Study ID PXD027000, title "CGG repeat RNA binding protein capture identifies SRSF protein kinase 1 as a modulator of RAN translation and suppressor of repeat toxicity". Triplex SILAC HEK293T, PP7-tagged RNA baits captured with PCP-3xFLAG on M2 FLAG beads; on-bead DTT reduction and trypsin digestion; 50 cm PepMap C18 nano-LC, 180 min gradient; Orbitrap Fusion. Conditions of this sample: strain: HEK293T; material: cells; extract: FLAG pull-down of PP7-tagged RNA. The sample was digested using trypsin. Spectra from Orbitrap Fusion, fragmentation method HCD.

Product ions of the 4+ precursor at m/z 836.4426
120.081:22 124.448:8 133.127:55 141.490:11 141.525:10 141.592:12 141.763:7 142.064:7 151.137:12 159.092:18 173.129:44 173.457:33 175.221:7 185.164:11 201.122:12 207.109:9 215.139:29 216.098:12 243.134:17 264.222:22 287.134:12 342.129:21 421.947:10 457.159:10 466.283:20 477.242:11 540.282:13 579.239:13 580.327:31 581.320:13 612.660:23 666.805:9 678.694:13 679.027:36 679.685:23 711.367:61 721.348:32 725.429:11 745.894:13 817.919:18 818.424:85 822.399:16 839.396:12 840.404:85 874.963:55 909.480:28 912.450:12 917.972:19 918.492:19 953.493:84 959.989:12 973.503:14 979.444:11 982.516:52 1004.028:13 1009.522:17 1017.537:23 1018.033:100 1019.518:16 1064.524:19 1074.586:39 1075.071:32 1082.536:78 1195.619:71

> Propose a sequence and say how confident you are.
IVK(+4)PNGEK(+4)PDEFESGISQALLELEMNSDLK(+4) - 0.99

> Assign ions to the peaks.
120.081 Imm-F; 133.127 y1-H2O; 151.137 y1; 173.129 internal-IS-CO; 185.164 a2; 201.122 internal-IS; 215.139 internal-LE-CO; 216.098 internal-SQ; 243.134 internal-LE; 264.222 y2; 287.134 internal-SQA; 342.129 internal-PDE; 466.283 y4; 477.242 y8++; 580.327 y5; 612.660 b17+++; 679.027 b19+++; 711.367 y6; 745.894 y13-NH3++; 818.424 b15++; 822.399 y7-H2O; 840.404 y7; 874.963 b16++; 909.480 b17-H2O++; 917.972 y17-NH3++; 918.492 b17++; 953.493 y8; 973.503 b18-H2O++; 982.516 b18++; 1009.522 b19-NH3++; 1018.033 b19++; 1064.524 y19++; 1074.586 b20++; 1082.536 y9; 1195.619 y10

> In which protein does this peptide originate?
Small ribosomal subunit protein eS7 (RPS7, P62081), residues 8 to 37.